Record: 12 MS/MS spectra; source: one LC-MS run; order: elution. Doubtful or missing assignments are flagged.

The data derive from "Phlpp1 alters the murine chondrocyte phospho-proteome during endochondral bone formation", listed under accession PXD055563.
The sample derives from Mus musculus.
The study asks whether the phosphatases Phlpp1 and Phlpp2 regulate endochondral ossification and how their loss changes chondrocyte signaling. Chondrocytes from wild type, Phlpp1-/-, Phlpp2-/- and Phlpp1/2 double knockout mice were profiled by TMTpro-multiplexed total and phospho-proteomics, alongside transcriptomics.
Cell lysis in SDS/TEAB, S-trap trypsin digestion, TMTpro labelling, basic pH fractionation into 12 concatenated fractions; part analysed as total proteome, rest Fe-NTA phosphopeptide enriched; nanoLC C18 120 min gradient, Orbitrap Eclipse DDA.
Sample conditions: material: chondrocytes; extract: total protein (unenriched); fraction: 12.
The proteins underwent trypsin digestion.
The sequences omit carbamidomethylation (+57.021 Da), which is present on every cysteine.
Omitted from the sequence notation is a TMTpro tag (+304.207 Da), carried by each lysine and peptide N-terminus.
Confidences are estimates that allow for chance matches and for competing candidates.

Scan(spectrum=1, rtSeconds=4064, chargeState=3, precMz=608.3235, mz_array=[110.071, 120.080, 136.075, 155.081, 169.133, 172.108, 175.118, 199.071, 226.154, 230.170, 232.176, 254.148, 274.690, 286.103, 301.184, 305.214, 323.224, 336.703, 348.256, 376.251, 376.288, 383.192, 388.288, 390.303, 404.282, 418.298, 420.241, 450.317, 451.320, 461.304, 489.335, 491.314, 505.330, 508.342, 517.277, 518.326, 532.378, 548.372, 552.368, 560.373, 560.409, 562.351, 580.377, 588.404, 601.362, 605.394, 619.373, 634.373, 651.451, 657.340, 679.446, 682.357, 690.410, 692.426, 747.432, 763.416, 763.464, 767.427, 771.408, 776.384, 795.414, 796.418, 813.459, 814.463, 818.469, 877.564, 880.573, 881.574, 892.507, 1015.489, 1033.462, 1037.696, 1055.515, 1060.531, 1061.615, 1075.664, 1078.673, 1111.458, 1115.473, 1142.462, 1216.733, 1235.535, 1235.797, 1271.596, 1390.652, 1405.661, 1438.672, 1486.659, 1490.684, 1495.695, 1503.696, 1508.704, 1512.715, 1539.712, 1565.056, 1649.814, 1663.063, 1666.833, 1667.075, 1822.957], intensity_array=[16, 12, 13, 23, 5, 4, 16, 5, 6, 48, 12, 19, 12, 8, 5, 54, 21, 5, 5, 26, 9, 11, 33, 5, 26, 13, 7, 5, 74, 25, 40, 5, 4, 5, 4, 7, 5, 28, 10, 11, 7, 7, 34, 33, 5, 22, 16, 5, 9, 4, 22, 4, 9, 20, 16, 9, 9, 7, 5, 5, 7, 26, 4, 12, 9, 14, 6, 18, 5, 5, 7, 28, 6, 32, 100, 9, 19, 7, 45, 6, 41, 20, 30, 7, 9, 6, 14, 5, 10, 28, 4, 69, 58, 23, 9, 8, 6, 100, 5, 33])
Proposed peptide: ISEEEELDTK with a sodium ion in place of a proton (+21.982 Da); the site is not settled [tentative, 40%]
Peak assignments: 451.320 y1, 552.368 y2, 1405.661 y9, 418.298 b1, 505.330 b2, 634.373 b3, 763.416 b4, 1271.596 b8, 390.303 a1, 1822.957 precursor, 305.214 cleaved tag

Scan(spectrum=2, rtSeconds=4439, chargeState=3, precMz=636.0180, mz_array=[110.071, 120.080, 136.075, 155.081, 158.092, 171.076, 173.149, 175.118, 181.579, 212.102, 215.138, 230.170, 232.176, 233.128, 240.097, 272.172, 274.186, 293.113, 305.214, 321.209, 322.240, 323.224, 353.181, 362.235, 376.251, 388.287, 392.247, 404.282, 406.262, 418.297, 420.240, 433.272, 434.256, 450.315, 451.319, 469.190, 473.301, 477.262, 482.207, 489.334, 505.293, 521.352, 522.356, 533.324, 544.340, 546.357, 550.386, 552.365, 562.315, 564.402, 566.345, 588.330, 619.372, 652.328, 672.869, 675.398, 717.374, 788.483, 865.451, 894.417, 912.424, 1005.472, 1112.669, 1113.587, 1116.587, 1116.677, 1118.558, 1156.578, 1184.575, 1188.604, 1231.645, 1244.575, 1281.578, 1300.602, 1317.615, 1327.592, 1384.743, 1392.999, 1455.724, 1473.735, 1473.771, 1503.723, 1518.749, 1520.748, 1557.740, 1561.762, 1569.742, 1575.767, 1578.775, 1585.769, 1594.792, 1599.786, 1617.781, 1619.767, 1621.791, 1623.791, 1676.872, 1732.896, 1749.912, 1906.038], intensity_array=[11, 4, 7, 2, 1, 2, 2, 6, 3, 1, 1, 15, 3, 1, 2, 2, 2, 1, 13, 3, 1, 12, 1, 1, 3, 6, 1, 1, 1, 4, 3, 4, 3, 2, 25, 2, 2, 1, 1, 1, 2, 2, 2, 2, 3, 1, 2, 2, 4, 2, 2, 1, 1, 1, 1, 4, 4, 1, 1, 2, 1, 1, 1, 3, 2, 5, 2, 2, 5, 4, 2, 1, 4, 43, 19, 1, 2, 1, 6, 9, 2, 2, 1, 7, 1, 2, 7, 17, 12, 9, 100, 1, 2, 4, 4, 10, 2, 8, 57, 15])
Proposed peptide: QELILSNSEDK, carrying a sodium ion in place of a proton (+21.982 Da) at an undetermined site [tentative, 40%]
Peak assignments: 451.319 y1, 566.345 y2, 717.374 y3, 1005.472 y6, 1118.558 y7, 1231.645 y8, 672.869 y9^2, 1473.771 y10, 433.272 b1, 562.315 b2, 675.398 b3, 788.483 b4, 1455.724 b10, 1906.038 precursor, 305.214 cleaved tag

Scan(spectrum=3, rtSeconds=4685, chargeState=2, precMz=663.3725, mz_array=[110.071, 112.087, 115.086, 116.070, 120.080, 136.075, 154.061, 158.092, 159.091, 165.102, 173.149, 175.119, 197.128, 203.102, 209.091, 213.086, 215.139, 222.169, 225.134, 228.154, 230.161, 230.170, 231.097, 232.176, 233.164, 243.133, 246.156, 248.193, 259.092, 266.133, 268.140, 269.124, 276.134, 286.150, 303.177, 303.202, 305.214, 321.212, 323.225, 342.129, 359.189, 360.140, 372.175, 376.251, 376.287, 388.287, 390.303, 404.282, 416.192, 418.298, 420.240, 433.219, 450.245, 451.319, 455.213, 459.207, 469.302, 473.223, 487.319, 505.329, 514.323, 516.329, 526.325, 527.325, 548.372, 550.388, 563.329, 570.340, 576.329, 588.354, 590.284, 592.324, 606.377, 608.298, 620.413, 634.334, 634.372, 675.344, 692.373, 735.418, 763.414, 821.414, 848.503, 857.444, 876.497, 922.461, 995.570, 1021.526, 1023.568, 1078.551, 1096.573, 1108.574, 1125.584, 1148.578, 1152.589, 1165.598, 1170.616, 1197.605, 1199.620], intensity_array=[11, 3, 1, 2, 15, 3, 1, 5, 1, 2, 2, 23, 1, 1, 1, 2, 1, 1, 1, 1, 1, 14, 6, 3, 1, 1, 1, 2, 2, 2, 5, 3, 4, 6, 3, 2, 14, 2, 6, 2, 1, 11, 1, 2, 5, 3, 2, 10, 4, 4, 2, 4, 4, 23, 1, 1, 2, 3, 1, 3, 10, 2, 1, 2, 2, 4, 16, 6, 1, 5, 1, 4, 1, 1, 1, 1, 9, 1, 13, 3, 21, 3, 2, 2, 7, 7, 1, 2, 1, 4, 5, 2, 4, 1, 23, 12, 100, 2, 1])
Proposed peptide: VTEELFQR [firm, 99%]
Calculated monoisotopic mass: 1324.7312 Da
Cleavages seen: 7 of 7
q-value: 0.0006
Source protein: Valine--tRNA ligase (Vars1, Q9Z1Q9)
Protein's organism: Mus musculus
Peak assignments: 175.119 y1, 303.177 y2, 450.245 y3, 563.329 y4, 692.373 y5, 821.414 y6, 922.461 y7, 404.282 b1, 505.329 b2, 634.372 b3, 763.414 b4, 876.497 b5, 1023.568 b6, 158.092 y1-17, 286.150 y2-17, 433.219 y3-17, 675.344 y5-17, 487.319 b2-18, 376.287 a1, 606.377 a3, 735.418 a4, 848.503 a5, 995.570 a6, 342.129 internal-TEE-18, 360.140 internal-TEE, 372.175 internal-EEL, 473.223 internal-TEEL, 112.087 immonium R-17, 120.080 immonium F, 305.214 cleaved tag

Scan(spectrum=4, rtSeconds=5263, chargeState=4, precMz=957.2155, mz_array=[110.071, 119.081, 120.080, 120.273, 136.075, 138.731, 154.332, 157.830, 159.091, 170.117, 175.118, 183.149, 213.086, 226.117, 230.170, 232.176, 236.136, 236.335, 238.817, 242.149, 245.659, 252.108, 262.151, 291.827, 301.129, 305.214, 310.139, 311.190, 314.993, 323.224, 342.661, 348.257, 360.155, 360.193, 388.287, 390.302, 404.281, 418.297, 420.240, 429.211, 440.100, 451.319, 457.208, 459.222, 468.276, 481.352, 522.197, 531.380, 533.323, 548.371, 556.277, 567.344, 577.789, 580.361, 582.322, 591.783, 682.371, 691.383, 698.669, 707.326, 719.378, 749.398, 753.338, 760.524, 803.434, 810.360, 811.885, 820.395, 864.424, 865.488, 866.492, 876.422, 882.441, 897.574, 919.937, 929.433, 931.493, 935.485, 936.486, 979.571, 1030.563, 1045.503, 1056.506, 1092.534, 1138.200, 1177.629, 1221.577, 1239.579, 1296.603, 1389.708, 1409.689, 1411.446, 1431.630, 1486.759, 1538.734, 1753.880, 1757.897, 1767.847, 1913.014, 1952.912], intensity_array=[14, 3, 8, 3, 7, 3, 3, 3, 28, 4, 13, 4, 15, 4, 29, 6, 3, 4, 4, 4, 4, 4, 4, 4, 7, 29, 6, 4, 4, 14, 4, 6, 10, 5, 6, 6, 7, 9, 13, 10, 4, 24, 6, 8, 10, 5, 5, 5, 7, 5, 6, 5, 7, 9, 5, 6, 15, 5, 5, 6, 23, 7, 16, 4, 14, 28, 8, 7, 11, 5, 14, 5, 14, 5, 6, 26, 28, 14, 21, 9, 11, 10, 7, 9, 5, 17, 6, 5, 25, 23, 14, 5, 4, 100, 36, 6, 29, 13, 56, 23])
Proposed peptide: GGYHYYHNLETQAGGWAEPPDFVQNSVQLSR picked at isotope +1 [firm, 99%]
Calculated monoisotopic mass: 3823.8304 Da
Cleavages seen: 20 of 30
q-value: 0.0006
Source protein: Ras GTPase-activating-like protein IQGAP1 (Iqgap1, Q9JKF1)
Protein's organism: Mus musculus
Peak assignments: 175.118 y1, 262.151 y2, 803.434 y7, 931.493 y8, 1030.563 y9, 1177.629 y10, 1389.708 y12, 1486.759 y13, 582.322 b3, 719.378 b4, 360.193 b4^2, 882.441 b5, 1045.503 b6, 591.783 b7^2, 1296.603 b8, 1409.689 b9, 1538.734 b10, 820.395 b11^2, 1767.847 b12, 919.937 b13^2, 1952.912 b15, 864.424 b5-18, 811.885 b11-17^2, 691.383 a4, 213.086 internal-PD, 242.149 internal-QL, 252.108 internal-HN, 301.129 internal-YH, 310.139 internal-PPD, 360.155 internal-PDF, 429.211 internal-VQNS, 457.208 internal-PPDF, 459.222 internal-PDFV, 556.277 internal-PPDFV, 110.071 immonium H, 120.080 immonium F, 136.075 immonium Y, 159.091 immonium W, 305.214 cleaved tag

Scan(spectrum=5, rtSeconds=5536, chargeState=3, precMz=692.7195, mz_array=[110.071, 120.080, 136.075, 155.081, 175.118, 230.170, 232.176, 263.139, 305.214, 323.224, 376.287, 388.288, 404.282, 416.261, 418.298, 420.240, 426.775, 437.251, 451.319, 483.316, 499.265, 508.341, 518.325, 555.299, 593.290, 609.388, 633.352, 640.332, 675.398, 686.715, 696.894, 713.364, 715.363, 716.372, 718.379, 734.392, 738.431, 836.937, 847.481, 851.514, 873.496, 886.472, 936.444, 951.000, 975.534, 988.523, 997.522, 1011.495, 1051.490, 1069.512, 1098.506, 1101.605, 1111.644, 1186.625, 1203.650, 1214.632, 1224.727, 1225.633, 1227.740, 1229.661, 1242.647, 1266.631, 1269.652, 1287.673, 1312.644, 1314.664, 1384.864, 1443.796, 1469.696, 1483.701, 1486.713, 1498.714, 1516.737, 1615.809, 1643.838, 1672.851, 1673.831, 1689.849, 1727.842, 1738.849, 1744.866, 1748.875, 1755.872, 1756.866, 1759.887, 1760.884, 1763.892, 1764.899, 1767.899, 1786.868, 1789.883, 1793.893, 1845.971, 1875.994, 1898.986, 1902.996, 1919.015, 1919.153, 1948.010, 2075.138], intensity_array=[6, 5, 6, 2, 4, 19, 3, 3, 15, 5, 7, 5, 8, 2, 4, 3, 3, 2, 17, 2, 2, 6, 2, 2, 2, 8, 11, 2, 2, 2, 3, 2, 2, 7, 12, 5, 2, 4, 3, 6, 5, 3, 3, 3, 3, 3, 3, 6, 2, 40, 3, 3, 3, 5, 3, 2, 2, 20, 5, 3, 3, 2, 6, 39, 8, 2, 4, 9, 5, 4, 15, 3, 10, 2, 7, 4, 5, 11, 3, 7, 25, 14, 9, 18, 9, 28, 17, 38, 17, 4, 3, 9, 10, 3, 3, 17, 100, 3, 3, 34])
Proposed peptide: VNDTIQIDLETGK with a sodium ion in place of a proton (+21.982 Da) (unlocalised) [tentative, 40%]
Peak assignments: 451.319 y1, 508.341 y2, 609.388 y3, 873.496 y5, 437.251 y5^2, 988.523 y6, 1101.605 y7, 1229.661 y8, 1443.796 y10, 1672.851 y12, 836.937 y12^2, 404.282 b1, 518.325 b2, 633.352 b3, 734.392 b4, 847.481 b5, 975.534 b6, 1203.650 b8, 1186.625 b8-17, 376.287 a1, 686.715 precursor-18^3, 305.214 cleaved tag

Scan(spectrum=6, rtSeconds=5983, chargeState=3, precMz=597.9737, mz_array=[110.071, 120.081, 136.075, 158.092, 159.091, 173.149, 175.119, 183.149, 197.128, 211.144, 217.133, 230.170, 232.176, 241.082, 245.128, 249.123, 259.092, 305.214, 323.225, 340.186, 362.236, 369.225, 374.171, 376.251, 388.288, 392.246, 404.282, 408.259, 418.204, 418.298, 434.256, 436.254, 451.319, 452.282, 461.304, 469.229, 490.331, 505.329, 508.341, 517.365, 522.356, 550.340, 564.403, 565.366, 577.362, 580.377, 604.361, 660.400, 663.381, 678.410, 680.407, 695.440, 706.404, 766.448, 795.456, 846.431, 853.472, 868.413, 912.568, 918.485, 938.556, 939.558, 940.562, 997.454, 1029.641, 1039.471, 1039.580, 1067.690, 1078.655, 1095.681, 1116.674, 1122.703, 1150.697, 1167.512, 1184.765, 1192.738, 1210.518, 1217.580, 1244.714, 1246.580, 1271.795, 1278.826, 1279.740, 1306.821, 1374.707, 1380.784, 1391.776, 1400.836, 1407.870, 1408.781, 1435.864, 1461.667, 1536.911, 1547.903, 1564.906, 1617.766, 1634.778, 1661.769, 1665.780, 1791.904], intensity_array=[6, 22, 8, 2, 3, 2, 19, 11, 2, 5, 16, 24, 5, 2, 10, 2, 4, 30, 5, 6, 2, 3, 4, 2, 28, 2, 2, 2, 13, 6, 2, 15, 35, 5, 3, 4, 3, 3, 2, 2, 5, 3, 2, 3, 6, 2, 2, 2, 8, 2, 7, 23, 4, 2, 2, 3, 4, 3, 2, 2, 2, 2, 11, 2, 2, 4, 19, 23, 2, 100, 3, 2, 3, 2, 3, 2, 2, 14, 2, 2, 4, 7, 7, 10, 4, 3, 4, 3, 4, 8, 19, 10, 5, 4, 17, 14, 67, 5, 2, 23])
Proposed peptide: FLTEELSLDQDR plus a sodium ion in place of a proton (+21.982 Da), site not determined [tentative, 40%]
Peak assignments: 175.119 y1, 418.204 y3, 868.413 y7, 997.454 y8, 452.282 b1, 565.366 b2, 795.456 b4, 1374.707 b9, 158.092 y1-17, 1210.518 y10-17, 1791.904 precursor, 120.081 immonium F, 305.214 cleaved tag

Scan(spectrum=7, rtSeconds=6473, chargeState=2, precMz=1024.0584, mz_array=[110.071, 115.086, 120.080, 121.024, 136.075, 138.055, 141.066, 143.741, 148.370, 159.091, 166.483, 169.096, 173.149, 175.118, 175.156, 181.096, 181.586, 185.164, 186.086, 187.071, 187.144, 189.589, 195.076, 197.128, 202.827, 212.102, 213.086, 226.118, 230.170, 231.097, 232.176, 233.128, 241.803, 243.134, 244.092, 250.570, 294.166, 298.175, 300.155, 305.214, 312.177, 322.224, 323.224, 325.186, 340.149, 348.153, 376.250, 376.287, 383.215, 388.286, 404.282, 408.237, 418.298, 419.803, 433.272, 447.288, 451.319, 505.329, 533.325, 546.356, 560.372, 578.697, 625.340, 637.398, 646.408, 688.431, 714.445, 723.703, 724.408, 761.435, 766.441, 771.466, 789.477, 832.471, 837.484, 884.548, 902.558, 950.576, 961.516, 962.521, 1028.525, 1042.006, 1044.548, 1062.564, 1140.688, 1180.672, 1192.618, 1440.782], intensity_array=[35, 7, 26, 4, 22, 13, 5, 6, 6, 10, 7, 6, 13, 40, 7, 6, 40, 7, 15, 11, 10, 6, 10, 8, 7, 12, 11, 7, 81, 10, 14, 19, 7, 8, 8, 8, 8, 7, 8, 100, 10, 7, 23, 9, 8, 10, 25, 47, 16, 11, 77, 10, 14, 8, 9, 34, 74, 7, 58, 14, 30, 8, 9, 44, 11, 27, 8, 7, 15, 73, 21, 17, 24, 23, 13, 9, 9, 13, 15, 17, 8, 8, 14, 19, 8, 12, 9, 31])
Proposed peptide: VELDAETFAEWK picked at isotope +1 [firm, 99%]
Calculated monoisotopic mass: 2045.0967 Da
Cleavages seen: 11 of 11
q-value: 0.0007
Source protein: Alpha-N-acetylgalactosaminidase (Naga, Q9QWR8)
Protein's organism: Mus musculus
Peak assignments: 451.319 y1, 637.398 y2, 766.441 y3, 837.484 y4, 404.282 b1, 533.325 b2, 646.408 b3, 761.435 b4, 832.471 b5, 961.516 b6, 1062.564 b7, 1044.548 b7-18, 376.287 a1, 505.329 a2, 300.155 internal-LDA, 348.153 internal-FAE, 120.080 immonium F, 159.091 immonium W, 305.214 cleaved tag, 962.521 b6+i

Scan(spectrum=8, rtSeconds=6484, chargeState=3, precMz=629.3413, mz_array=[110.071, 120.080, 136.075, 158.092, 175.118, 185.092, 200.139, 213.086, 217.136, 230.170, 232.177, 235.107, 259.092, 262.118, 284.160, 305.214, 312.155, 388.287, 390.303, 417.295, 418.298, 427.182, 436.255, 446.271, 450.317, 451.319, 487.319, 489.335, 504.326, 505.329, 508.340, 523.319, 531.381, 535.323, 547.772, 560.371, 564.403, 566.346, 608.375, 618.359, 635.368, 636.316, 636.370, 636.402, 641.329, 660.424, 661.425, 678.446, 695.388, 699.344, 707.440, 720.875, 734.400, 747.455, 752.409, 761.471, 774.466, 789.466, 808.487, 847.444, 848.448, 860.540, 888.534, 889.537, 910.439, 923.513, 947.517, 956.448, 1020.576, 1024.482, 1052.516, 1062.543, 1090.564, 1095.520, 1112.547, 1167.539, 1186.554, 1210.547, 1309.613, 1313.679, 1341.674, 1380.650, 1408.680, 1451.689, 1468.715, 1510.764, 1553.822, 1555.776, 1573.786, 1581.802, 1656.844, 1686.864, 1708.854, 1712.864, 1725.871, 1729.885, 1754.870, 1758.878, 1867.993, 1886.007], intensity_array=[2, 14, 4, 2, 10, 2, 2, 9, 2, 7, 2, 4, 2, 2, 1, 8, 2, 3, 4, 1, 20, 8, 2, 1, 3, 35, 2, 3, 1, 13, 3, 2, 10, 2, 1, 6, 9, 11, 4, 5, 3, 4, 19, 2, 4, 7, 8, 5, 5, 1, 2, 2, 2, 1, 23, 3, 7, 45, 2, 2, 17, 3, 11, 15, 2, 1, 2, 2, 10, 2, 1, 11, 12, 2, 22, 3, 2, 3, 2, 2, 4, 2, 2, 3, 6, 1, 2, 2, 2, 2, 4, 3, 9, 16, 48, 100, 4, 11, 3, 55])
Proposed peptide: unassigned

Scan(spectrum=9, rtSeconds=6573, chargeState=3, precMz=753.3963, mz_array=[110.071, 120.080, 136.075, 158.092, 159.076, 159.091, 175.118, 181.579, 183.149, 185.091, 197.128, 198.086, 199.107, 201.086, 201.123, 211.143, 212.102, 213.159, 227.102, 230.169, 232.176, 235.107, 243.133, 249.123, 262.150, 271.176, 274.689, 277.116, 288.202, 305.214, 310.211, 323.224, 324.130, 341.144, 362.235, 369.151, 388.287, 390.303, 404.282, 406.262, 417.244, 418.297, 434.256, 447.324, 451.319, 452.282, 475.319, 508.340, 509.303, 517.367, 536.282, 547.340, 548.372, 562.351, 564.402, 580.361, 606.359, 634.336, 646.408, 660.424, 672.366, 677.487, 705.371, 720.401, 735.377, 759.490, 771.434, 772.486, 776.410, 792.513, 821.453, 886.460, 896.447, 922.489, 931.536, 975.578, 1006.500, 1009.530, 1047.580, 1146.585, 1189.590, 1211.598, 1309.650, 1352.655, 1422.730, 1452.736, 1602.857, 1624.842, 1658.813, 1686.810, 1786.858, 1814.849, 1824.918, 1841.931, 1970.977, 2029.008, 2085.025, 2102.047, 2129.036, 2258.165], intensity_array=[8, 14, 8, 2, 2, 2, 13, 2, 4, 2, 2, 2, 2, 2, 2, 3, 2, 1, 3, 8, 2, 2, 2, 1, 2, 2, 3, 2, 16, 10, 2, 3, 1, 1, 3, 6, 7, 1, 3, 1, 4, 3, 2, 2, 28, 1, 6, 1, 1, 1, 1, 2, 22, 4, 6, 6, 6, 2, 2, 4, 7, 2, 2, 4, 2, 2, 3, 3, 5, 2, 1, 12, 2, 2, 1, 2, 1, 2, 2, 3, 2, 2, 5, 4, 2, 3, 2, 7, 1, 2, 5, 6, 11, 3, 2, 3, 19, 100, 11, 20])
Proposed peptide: no reliable match

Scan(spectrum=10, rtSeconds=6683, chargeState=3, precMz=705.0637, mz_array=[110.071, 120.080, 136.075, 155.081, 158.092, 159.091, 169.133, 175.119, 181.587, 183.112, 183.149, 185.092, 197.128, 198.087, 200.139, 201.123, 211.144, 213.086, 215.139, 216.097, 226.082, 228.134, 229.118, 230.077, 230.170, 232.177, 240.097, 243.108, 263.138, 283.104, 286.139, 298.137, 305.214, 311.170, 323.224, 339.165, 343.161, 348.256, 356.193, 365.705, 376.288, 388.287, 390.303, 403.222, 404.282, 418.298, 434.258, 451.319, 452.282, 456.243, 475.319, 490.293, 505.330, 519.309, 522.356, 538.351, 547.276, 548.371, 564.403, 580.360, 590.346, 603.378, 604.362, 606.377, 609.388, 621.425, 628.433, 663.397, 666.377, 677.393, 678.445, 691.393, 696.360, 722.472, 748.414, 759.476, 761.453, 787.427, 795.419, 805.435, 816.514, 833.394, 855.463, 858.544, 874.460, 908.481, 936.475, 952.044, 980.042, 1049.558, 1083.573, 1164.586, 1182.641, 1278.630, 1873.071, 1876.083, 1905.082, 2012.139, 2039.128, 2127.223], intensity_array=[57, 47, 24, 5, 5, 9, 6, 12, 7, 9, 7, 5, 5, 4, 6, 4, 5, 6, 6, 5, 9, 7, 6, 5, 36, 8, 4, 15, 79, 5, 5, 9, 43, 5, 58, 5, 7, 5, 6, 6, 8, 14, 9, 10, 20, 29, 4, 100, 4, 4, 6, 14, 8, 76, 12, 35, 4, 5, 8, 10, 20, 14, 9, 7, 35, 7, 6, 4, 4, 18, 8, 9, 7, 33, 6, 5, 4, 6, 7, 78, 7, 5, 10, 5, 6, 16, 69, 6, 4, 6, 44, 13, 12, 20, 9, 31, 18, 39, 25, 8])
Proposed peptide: IGN[+0.9840]TGGMLDNILASK [firm, 99%]
Calculated monoisotopic mass: 2112.1746 Da
Cleavages seen: 14 of 14
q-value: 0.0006
Source protein: ATP-citrate synthase (Acly, Q91V92)
Protein's organism: Mus musculus
Peak assignments: 451.319 y1, 538.351 y2, 609.388 y3, 722.472 y4, 418.298 b1, 475.319 b2, 590.346 b3, 691.393 b4, 748.414 b5, 805.435 b6, 936.475 b7, 1049.558 b8, 1164.586 b9, 1278.630 b10, 787.427 b6-18, 390.303 a1, 663.397 a4, 908.481 a7, 198.087 internal-TGG-18, 216.097 internal-TGG, 343.161 internal-LDN, 456.243 internal-LDNI, 305.214 cleaved tag

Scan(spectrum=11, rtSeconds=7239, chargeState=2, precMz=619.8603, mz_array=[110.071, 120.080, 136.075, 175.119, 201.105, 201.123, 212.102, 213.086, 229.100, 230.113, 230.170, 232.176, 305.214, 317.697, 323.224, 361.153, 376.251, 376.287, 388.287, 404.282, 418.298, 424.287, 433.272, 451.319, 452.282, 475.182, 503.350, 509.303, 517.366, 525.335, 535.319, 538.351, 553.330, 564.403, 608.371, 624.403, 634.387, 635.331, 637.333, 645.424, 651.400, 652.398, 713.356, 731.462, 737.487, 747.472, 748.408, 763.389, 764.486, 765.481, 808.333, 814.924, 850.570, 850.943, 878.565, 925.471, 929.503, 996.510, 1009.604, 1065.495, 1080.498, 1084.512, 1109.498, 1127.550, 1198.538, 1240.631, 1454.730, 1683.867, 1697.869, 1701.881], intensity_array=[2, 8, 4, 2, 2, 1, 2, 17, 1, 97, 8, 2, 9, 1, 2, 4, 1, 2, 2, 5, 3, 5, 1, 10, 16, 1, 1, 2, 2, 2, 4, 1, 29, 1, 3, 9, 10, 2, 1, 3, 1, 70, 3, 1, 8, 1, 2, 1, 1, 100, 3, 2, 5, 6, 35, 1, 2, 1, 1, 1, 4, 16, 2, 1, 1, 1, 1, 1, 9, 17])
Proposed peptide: FTVLLMPN [firm, 99%]
Calculated monoisotopic mass: 1237.7065 Da
Cleavages seen: 6 of 7
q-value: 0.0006
Source protein: Proliferation-associated protein 2G4 (Pa2g4, P50580)
Protein's organism: Mus musculus
Peak assignments: 230.113 y2, 361.153 y3, 452.282 b1, 553.330 b2, 652.398 b3, 765.481 b4, 878.565 b5, 1009.604 b6, 212.102 y2-18, 213.086 y2-17, 535.319 b2-18, 634.387 b3-18, 747.472 b4-18, 424.287 a1, 525.335 a2, 624.403 a3, 737.487 a4, 850.570 a5, 201.105 internal-MP-28, 201.123 internal-TV, 229.100 internal-MP, 120.080 immonium F, 305.214 cleaved tag

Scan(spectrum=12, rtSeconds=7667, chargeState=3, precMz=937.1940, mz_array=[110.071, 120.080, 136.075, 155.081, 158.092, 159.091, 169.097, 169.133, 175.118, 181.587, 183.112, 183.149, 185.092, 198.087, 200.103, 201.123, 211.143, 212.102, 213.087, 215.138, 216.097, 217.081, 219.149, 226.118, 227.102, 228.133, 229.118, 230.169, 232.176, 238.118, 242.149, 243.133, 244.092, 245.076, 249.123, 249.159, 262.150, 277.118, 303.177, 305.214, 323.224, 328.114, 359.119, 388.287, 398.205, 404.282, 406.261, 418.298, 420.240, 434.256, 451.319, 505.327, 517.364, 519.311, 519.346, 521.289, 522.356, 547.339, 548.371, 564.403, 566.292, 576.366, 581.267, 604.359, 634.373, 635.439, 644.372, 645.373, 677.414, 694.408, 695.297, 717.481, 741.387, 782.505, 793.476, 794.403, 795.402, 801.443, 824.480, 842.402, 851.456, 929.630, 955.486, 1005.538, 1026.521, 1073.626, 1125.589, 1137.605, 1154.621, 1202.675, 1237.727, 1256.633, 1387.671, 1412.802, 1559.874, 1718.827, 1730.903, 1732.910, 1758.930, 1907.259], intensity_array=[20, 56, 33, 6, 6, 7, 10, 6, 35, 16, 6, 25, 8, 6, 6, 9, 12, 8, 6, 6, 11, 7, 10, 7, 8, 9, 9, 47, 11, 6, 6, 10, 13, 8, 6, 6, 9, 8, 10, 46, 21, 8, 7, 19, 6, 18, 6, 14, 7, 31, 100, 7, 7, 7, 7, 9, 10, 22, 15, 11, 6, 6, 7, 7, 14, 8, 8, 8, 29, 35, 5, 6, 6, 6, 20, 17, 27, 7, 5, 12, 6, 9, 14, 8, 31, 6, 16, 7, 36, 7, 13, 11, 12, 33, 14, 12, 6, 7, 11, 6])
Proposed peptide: ELFVQSEIFPLETPAFAIK with a sodium ion in place of a proton (+21.982 Da); the site is not settled [good, 90%]
Source protein: GMP synthase [glutamine-hydrolyzing] (Gmps, Q3THK7)
Protein's organism: Mus musculus
Peak assignments: 451.319 y1, 564.403 y2, 635.439 y3, 782.505 y4, 1202.675 y8, 1412.802 y10, 1559.874 y11, 434.256 b1, 547.339 b2, 694.408 b3, 793.476 b4, 1137.605 b7, 1758.930 b12, 406.261 a1, 519.346 a2, 120.080 immonium F, 305.214 cleaved tag